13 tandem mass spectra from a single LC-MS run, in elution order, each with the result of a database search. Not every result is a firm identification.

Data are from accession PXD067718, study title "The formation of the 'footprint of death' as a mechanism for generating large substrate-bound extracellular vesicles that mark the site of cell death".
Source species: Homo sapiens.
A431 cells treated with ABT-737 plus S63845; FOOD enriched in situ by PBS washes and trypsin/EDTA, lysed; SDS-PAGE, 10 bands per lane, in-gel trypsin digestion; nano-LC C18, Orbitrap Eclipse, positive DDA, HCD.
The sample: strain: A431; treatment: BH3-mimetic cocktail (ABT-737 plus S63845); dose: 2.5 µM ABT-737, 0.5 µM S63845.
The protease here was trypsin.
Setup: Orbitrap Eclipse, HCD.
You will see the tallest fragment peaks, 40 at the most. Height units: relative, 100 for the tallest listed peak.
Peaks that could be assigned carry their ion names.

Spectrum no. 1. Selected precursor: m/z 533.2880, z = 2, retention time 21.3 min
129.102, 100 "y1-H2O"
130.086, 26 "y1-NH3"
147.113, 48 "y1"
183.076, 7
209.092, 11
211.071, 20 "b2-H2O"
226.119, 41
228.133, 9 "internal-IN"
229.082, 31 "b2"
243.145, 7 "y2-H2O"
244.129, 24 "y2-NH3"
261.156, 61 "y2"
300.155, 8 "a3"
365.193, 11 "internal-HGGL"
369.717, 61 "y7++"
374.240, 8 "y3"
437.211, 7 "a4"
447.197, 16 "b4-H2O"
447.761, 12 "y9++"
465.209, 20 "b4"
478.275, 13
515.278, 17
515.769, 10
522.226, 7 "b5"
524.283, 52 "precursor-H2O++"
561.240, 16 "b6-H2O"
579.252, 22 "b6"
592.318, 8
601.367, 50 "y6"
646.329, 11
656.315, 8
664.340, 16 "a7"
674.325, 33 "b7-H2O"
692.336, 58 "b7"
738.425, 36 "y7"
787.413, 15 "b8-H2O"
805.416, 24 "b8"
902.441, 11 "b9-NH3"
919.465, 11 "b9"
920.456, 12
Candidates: {"(+42.01)-EGVHGGLINK": 0.85}
Intensity explained: 86%
Source protein: Profilin-1 (PFN1, P07737)
Order not fixed by the main ion series: none

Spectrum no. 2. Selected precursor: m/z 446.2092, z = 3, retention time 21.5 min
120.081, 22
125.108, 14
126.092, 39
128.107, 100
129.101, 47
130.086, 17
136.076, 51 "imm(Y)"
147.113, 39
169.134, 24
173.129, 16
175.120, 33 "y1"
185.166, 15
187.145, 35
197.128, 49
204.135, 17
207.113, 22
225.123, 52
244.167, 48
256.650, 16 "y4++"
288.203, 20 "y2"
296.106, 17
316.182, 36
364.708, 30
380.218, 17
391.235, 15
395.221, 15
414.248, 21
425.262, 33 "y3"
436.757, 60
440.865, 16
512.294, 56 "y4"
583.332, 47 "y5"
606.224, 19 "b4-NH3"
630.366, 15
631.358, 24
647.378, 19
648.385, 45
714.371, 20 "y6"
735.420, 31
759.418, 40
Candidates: {"(+42.01)-KC(+57.02)YEMASHLR": 0.25, "K(+42.01)C(+57.02)YEMASHLR": 0.05}

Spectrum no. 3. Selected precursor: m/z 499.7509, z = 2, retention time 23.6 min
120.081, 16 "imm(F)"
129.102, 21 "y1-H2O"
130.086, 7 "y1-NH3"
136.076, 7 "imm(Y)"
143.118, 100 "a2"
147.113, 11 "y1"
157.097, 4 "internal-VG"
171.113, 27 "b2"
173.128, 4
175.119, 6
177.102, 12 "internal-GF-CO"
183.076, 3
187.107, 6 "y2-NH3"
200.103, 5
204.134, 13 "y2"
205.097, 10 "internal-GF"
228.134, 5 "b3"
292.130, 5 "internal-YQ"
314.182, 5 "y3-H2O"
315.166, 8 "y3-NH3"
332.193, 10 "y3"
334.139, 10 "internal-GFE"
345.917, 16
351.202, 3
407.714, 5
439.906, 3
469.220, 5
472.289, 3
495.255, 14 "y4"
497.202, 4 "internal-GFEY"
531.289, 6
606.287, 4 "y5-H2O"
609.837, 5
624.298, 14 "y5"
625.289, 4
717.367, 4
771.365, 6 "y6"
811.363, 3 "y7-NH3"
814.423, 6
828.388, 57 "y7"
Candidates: {"AVGFEYQGK": 0.99}
Intensity explained: 83%
Source protein: Src substrate cortactin (CTTN, Q14247)
Termini: one end was not made by the enzyme
Order not fixed by the main ion series: A1-V2

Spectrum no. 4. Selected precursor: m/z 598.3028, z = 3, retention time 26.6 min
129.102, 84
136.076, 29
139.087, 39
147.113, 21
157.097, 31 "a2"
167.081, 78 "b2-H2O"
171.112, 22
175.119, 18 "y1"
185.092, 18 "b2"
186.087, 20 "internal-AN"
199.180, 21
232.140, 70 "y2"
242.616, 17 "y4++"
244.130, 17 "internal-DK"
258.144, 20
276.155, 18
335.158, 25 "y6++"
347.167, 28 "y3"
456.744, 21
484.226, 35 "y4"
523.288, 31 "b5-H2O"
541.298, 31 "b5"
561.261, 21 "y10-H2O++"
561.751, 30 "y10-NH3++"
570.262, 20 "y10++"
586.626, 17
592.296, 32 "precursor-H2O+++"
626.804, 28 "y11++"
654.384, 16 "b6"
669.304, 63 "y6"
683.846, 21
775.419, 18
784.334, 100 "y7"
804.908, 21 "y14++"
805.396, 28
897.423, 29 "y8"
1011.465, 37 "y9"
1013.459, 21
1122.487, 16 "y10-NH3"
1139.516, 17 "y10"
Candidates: {"(+42.01)-AADKLIQNLDANHDGR": 0.80}

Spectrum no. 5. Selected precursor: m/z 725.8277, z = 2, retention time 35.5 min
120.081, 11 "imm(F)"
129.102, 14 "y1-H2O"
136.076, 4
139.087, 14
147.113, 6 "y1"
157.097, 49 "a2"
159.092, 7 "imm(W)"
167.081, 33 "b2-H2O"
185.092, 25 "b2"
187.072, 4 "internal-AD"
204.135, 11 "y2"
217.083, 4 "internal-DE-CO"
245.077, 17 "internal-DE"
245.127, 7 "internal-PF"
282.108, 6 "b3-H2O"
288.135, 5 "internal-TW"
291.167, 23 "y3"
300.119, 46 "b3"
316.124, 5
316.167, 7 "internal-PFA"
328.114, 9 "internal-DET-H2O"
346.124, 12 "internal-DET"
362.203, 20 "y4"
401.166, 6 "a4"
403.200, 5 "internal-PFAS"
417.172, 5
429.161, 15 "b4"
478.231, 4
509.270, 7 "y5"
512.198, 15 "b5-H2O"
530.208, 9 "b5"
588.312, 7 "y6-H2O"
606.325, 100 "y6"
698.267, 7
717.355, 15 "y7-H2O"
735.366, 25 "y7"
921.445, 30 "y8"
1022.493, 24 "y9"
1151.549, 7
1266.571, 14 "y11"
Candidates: {"(+42.01)-AADETWEPFASGK": 0.85}
Intensity explained: 93%
Source protein: Transthyretin (TTR, O46375)
Order not fixed by the main ion series: A1-A2

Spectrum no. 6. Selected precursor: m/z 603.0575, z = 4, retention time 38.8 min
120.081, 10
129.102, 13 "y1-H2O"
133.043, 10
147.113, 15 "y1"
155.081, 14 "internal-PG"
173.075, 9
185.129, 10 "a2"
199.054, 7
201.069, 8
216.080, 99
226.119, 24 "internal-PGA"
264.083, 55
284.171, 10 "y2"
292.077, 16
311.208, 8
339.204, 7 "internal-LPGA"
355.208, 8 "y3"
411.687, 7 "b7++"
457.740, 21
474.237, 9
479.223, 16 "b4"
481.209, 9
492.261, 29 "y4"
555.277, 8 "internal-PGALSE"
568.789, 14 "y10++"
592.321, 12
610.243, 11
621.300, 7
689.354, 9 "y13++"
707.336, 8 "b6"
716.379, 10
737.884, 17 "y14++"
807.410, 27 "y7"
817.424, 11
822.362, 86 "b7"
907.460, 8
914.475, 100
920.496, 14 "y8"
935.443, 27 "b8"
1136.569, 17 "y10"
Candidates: {"(+42.01)-AVEHLDDLPGALSELSDLHAHK": 0.70}

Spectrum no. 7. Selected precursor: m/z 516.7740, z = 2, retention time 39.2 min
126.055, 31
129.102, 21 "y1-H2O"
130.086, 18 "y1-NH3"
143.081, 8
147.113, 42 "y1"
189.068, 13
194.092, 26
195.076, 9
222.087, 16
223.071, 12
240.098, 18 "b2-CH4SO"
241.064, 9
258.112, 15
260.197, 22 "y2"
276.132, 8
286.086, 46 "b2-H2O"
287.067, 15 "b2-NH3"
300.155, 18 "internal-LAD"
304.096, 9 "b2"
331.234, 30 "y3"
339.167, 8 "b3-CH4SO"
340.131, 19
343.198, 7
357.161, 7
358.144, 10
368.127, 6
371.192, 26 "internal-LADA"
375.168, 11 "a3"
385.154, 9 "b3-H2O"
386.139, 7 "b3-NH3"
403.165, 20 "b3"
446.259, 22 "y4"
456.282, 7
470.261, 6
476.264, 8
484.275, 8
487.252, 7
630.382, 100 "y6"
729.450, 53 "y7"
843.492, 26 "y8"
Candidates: {"(+42.01)-M(+15.99)NVLADALK": 0.85}
Intensity explained: 69%
Source protein: Small ribosomal subunit protein uS8 (RPS15A, P62244)
Order not fixed by the main ion series: L4-A5

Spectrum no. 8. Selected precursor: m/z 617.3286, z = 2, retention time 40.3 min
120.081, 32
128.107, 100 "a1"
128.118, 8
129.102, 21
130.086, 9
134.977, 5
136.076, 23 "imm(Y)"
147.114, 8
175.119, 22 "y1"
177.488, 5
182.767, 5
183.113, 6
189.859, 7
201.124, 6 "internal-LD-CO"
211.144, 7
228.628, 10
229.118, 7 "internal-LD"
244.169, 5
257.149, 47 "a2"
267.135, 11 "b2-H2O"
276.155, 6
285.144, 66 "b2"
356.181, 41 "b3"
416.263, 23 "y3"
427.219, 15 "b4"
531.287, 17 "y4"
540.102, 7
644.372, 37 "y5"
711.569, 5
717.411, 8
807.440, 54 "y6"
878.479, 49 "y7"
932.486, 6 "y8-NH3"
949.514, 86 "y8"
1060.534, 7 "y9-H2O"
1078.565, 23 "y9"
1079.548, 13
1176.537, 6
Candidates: {"(+42.01)-LEAAYLDLQR": 0.85}
Intensity explained: 79%
Source protein: Tubulin-specific chaperone A (TBCA, O75347)
Order not fixed by the main ion series: L8-Q9

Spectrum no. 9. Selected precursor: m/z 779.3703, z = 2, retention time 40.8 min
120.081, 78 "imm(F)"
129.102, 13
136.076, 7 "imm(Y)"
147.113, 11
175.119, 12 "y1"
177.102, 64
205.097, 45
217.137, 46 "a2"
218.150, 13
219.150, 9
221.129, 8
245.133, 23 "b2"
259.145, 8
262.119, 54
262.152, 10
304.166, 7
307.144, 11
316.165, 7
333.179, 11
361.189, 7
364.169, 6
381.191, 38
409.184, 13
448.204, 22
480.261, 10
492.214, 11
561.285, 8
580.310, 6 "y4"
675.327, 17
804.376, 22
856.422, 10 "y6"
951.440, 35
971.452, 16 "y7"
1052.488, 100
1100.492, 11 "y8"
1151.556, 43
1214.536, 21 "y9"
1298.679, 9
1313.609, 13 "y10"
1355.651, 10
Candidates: {"MLVNEN(+0.98)FEEYLR": 0.99}
Intensity explained: 28%
Source protein: Retinol-binding protein 1 (RBP1, P09455)
Order not fixed by the main ion series: M1-L2, F7-E8, E9-L11

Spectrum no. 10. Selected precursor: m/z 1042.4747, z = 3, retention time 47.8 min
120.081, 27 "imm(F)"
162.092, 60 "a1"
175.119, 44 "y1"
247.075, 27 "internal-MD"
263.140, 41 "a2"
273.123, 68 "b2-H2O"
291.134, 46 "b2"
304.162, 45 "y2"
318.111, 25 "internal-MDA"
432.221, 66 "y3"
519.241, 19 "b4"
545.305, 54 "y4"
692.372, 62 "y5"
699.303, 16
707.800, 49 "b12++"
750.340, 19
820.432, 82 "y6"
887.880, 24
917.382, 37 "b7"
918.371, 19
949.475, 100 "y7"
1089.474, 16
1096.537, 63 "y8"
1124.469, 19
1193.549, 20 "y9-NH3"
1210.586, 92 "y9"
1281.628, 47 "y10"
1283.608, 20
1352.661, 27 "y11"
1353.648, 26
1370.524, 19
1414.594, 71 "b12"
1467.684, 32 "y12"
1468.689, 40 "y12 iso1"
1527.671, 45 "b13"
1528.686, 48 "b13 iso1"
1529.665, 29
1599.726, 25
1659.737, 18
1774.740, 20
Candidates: {"(+42.01)-FTLDC(+57.02)THPVEDGIMDAANFEQFLQER": 0.85}
Intensity explained: 83%
Source protein: Large ribosomal subunit protein eL22 (RPL22, P35268)
Order not fixed by the main ion series: F1-T2, L3-D4, C5-H7, P8-G12

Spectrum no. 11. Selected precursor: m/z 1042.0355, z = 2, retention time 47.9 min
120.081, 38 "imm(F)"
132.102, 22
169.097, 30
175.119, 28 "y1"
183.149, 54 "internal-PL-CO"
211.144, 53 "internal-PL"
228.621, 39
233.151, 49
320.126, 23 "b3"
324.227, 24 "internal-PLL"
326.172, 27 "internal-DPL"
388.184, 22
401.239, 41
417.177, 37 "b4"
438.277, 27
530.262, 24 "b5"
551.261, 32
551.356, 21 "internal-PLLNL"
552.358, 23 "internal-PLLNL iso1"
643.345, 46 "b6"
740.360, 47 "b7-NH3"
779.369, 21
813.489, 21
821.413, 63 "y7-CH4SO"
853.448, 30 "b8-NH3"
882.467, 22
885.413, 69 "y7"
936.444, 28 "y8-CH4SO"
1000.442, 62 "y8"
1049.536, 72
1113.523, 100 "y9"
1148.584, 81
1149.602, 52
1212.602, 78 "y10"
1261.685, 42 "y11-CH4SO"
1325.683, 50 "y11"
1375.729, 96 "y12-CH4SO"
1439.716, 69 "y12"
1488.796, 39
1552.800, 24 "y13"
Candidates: {"GFDPLLNLVLDGTIEYM(+15.99)R via the M+1 peak": 0.99}
Intensity explained: 67%
Source protein: U6 snRNA-associated Sm-like protein LSm7 (LSM7, Q9UK45)
Order not fixed by the main ion series: G1-D3, G12-M17

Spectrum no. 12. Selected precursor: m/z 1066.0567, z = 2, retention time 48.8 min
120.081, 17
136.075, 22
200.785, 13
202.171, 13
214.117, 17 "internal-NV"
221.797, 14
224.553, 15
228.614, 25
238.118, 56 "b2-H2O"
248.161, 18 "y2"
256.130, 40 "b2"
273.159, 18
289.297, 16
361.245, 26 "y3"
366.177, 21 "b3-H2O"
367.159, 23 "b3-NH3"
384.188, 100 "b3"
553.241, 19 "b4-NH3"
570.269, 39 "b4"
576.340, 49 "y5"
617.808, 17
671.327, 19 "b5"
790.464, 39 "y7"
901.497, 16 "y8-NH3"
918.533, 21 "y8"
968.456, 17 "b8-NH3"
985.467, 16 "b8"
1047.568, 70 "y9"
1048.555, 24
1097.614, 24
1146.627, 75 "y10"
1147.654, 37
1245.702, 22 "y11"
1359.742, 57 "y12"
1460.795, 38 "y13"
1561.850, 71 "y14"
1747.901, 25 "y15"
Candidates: {"(+42.01)-VNQWTTNVVEQTLSQLTK": 0.35}

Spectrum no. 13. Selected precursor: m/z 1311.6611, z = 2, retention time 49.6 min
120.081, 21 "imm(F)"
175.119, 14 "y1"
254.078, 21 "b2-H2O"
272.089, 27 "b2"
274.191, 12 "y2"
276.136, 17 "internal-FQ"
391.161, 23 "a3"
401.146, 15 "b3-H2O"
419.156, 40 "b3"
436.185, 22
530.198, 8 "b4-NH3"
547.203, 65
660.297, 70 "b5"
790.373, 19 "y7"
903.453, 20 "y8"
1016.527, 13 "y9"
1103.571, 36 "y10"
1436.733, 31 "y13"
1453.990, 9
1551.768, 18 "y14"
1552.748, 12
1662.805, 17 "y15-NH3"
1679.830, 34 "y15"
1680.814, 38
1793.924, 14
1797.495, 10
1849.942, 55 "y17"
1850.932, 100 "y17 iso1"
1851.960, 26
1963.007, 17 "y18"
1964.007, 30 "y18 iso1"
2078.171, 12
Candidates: {"(+42.01)-NDFQLIGIQDGYLSLLQDSGEVR": 0.75}